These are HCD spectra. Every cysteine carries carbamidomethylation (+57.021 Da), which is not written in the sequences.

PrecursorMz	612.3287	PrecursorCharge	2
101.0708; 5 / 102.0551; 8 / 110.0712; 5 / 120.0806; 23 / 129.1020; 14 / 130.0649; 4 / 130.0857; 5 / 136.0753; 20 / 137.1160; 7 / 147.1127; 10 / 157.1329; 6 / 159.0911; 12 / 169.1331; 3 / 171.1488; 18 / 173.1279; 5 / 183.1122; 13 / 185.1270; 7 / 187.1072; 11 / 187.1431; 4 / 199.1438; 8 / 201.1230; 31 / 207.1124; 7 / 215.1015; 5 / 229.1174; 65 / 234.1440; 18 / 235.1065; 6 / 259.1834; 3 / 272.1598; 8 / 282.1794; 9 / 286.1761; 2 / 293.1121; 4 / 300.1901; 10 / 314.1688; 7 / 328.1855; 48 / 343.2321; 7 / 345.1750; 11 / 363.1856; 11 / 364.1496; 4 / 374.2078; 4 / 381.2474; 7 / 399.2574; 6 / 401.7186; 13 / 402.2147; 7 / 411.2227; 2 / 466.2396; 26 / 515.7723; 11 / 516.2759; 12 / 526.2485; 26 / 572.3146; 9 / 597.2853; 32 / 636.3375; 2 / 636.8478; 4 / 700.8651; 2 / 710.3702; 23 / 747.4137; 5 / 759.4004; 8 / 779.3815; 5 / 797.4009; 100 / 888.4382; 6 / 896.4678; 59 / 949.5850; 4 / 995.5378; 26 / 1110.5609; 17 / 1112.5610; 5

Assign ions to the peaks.
147.1127 is y1 +K; 234.1440 is y2 +S; 363.1856 is y3 +E; 526.2485 is y4 +Y; 597.2853 is y5 +A; 710.3702 is y6 +L; 797.4009 is y7 +S; 896.4678 is y8 +V; 995.5378 is y9 +V; 1110.5609 is y10 +D; 229.1174 is b2 +LD; 328.1855 is b3 +V; 129.1020 is y1-H2O; 130.0857 is y1-NH3; 345.1750 is y3-H2O; 201.1230 is a2; 300.1901 is a3; 157.1329 is internal LA-CO; 171.1488 is internal VV-CO; 185.1270 is internal LA; 187.1072 is internal VS; 199.1438 is internal VV; 207.1124 is internal AY-CO; 215.1015 is internal DV; 235.1065 is internal AY; 272.1598 is internal SLA; 286.1761 is internal VVS; 293.1121 is internal YE; 314.1688 is internal DVV; 364.1496 is internal AYE; 399.2574 is internal VVSL; 102.0551 is immonium E; 136.0753 is immonium Y

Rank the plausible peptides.
LDVVSLAYESK
ID confidence: confident

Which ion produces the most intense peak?
It is y7 at m/z 797.4009: the last 7 residues (SLAYESK), charge 1+.

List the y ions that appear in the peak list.
y1, y2, y3, y4, y5, y6, y7, y8, y9 and y10.

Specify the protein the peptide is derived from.
Apolipoprotein L2 (APOL2, Q9BQE5), residues 286 to 296.

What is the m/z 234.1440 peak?
The ion y2 gives the peak at m/z 234.1440; it corresponds to the last 2 residues (SK), charge 1+.